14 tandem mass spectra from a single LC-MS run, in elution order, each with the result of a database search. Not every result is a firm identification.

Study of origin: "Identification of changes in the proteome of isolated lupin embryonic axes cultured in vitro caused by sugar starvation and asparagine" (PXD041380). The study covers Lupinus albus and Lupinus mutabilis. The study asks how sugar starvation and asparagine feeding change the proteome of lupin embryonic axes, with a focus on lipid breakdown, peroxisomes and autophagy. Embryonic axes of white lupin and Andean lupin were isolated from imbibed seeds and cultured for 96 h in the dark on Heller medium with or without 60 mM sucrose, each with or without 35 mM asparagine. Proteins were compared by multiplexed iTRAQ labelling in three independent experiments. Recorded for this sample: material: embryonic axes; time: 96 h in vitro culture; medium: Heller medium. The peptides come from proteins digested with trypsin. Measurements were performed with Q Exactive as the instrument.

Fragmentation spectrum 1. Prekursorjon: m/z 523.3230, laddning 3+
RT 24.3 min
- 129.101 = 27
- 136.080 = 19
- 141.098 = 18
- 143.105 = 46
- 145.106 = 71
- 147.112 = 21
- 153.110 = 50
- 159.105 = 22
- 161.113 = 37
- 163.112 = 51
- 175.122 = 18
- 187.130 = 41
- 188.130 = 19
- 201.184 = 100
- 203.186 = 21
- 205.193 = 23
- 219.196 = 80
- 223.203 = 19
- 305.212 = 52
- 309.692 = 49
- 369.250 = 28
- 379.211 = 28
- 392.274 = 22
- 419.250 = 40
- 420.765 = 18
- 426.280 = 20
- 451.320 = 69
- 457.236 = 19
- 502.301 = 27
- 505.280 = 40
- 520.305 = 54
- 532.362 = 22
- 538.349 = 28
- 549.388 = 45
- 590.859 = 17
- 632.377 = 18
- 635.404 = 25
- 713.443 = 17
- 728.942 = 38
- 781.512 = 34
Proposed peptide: unknown
Neutral mass: 1566.947 Da

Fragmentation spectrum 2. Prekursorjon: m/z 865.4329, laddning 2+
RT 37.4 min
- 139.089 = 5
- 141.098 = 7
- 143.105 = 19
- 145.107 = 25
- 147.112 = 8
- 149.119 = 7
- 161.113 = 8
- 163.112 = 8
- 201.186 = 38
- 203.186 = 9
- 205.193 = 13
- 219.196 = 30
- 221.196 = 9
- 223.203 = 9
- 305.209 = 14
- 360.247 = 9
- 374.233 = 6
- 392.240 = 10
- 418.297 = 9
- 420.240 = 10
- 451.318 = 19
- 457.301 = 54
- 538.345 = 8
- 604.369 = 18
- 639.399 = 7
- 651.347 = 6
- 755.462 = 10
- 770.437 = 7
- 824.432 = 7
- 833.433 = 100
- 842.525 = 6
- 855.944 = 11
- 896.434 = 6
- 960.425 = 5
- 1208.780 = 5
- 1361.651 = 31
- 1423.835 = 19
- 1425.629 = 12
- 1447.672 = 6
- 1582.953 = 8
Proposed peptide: (itraq8)-SM(ox)YEEMTSK(itraq8)
Chance of being right: 90%
Precursor mass error: -0.7 ppm; Neutral mass: 1728.851 Da
Peak identities:
precursor-CH4SO++ 833.43
y1 451.32
b1 392.24
y2 538.35
y4 770.44
y3 639.40
b5-CH4SO 896.43
b5 960.43

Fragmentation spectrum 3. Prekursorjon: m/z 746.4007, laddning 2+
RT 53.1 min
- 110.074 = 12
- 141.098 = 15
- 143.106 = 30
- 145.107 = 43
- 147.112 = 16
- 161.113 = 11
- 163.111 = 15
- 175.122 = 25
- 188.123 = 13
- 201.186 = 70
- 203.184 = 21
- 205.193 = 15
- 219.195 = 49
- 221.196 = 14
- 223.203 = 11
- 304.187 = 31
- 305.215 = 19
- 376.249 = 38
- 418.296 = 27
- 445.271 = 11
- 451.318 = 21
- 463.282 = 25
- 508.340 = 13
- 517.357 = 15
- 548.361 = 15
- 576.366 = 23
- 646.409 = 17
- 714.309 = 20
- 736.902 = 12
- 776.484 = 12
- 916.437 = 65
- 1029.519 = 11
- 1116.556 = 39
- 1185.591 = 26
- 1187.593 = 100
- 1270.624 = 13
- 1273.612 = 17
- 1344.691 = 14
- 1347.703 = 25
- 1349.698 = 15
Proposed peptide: (itraq8)-ASLPGLSEEER
Chance of being right: 80%
Neutral mass: 1490.787 Da
Peak identities:
y8 916.44
y10 1116.56
b1 376.25
b2 463.28
y1 175.12
b3 576.37
tag ion 305.22
y9 1029.52
b2-H2O 445.27

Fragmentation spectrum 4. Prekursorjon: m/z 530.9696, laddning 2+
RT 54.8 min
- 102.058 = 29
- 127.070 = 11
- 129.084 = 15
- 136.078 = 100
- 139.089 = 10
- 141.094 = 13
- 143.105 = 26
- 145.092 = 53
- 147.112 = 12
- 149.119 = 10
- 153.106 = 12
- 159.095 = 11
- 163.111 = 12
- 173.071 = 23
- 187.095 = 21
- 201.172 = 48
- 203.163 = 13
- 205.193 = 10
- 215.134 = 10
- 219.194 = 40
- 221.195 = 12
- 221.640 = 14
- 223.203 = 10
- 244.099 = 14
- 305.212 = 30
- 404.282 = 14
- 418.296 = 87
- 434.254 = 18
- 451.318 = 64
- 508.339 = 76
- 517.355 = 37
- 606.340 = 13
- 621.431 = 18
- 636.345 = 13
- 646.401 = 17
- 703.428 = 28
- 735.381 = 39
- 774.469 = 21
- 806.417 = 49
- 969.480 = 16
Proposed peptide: unknown
Neutral mass: 1059.925 Da

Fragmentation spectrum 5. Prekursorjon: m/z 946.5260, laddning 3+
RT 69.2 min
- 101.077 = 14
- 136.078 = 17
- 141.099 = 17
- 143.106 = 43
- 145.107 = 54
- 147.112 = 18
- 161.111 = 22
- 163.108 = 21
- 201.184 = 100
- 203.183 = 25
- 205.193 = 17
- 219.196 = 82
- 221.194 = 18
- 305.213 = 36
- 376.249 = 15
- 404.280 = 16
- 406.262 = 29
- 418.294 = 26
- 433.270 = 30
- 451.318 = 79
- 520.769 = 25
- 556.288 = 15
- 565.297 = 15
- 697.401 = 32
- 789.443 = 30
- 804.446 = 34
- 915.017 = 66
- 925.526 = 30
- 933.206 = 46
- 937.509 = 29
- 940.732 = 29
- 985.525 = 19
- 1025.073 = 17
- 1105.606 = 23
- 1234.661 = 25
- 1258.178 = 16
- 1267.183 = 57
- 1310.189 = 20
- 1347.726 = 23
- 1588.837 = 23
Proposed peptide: (itraq8)-QQLDGK(itraq8)DVDYEATLTTK(itraq8)
Chance of being right: 75%
Neutral mass: 2836.556 Da
Peak identities:
y1 451.32
tag ion 305.21
b9++ 804.45
b7++ 697.40
b4 789.44
b1 433.27
y13++ 1025.07
immonium Y 136.08

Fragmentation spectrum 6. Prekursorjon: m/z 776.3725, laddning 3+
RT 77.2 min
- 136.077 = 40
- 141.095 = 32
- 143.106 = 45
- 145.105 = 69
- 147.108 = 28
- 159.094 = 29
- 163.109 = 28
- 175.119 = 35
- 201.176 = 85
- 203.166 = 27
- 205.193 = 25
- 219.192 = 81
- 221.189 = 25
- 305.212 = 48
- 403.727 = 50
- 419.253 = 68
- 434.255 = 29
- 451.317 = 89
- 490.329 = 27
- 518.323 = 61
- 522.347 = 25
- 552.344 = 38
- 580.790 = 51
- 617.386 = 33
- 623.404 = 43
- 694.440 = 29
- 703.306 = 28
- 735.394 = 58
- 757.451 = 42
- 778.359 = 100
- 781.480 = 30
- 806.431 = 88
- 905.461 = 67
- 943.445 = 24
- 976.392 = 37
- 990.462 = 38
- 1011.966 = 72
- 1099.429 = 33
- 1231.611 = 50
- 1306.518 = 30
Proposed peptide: (itraq8)-ENDC(mmts)TDAFAVSNSTAK(itraq8)
Chance of being right: 65%
Neutral mass: 2326.096 Da
Peak identities:
y1 451.32
tag ion 305.21
y3 623.40
b7 1099.43
b1 434.26
y2 522.35

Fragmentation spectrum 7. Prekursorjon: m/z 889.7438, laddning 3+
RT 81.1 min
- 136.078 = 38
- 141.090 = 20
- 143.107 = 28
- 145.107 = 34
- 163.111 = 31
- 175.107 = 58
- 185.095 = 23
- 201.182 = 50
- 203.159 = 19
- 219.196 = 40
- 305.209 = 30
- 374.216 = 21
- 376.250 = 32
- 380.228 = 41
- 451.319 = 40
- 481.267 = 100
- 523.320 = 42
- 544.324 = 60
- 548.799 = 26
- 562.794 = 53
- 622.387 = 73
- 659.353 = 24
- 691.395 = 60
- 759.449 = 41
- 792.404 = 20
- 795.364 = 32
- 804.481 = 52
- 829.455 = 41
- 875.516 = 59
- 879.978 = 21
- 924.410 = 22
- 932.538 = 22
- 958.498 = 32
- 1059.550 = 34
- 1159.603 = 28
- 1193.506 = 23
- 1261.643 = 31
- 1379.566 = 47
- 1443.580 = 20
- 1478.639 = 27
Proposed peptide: unassigned
Neutral mass: 2666.210 Da

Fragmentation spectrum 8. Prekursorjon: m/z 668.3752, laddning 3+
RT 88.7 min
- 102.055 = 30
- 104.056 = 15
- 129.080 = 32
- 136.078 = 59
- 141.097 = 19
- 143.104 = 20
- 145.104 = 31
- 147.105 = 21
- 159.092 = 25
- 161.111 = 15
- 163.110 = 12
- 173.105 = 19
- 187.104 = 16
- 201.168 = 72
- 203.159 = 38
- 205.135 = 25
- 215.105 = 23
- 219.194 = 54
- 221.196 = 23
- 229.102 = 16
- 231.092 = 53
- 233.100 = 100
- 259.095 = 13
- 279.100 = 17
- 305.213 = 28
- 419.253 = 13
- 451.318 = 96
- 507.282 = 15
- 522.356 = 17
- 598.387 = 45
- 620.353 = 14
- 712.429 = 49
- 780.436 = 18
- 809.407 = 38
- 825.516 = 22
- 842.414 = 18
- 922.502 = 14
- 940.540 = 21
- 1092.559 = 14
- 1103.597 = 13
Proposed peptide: (itraq8)-NFNEITSIEEAK(itraq8)
Chance of being right: 70%
Neutral mass: 2002.104 Da
Peak identities:
y1 451.32
b4 809.41
immonium E 102.06
tag ion 305.21
y4 780.44
y2 522.36
b5 922.50
b7-H2O 1092.56
b1 419.25

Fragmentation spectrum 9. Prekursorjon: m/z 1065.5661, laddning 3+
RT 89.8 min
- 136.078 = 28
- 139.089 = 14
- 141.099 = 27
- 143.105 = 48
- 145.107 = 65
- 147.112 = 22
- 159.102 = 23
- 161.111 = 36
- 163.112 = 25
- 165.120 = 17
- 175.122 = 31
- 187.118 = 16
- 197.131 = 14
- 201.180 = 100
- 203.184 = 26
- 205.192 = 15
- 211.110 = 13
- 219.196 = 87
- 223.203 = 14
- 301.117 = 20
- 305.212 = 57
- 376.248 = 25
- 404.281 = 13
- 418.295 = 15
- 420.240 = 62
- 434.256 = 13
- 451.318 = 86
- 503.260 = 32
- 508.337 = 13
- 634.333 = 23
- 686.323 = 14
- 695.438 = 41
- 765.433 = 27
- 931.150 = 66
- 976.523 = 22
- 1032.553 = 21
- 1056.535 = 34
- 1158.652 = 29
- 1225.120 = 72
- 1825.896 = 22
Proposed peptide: no reliable match
Neutral mass: 3193.676 Da

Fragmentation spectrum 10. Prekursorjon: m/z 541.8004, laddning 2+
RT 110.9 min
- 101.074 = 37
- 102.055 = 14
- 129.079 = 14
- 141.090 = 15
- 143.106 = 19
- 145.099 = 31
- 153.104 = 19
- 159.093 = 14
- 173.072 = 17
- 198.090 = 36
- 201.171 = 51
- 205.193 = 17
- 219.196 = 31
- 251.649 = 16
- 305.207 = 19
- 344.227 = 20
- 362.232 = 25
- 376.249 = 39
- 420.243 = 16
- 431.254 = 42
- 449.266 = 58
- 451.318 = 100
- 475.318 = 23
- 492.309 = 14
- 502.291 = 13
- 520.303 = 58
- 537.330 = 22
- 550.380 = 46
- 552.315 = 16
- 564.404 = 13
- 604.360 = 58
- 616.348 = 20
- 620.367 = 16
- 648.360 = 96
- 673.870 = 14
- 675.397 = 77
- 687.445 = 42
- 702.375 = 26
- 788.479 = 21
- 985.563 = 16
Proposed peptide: no confident match
Neutral mass: 1081.586 Da

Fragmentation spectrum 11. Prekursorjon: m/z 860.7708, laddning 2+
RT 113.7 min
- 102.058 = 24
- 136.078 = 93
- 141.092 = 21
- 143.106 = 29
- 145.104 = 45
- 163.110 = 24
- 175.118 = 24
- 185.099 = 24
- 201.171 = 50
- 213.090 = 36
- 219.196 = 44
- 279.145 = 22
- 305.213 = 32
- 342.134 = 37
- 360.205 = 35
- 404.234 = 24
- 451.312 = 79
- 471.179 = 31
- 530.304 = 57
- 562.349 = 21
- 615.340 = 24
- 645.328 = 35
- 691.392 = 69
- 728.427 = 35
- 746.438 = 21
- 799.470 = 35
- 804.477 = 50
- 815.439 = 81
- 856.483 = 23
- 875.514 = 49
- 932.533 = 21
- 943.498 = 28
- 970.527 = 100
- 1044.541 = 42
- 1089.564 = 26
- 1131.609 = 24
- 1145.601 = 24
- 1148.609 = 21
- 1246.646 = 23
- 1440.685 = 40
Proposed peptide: none found
Neutral mass: 1719.527 Da

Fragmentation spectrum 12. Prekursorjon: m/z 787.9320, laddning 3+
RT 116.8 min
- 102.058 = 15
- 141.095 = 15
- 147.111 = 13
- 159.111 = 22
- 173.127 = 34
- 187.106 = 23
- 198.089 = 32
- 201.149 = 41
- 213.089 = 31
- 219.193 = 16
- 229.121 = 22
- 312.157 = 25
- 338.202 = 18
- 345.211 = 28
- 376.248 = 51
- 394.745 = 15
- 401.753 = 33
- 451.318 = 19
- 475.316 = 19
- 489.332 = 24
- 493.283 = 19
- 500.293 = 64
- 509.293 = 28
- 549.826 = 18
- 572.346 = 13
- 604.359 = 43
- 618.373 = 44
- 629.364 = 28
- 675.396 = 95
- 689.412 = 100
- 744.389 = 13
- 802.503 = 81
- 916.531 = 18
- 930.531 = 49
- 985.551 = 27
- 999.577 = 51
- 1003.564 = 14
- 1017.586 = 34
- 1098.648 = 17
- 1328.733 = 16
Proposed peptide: no peptide assigned
Neutral mass: 2360.774 Da

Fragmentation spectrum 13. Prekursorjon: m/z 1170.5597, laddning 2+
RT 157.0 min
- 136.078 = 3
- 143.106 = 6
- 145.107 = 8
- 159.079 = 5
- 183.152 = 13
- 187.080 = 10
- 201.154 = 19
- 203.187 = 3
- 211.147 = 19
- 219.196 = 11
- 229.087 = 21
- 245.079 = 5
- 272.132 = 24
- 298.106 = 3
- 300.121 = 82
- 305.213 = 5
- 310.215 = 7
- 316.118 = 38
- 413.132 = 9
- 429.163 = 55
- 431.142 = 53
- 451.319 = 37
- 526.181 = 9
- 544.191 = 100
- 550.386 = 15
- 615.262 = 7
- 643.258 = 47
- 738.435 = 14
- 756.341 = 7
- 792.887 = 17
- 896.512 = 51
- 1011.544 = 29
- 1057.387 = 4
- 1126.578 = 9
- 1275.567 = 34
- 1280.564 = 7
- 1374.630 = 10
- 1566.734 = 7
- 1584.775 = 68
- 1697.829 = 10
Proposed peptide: unidentified
Neutral mass: 2339.105 Da

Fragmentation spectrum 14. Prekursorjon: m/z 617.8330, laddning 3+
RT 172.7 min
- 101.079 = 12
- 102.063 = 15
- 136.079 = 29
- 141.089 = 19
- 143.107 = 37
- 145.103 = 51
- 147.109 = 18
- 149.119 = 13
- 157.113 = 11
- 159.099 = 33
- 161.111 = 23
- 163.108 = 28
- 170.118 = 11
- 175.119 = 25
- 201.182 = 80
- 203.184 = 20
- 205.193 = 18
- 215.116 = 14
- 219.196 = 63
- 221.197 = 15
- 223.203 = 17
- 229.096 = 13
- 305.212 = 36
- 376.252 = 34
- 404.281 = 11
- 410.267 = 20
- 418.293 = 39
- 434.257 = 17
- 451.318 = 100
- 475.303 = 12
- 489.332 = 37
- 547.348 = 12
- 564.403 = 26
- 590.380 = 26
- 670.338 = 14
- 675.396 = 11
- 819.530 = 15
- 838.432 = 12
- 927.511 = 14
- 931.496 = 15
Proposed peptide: no reliable match
Neutral mass: 1850.477 Da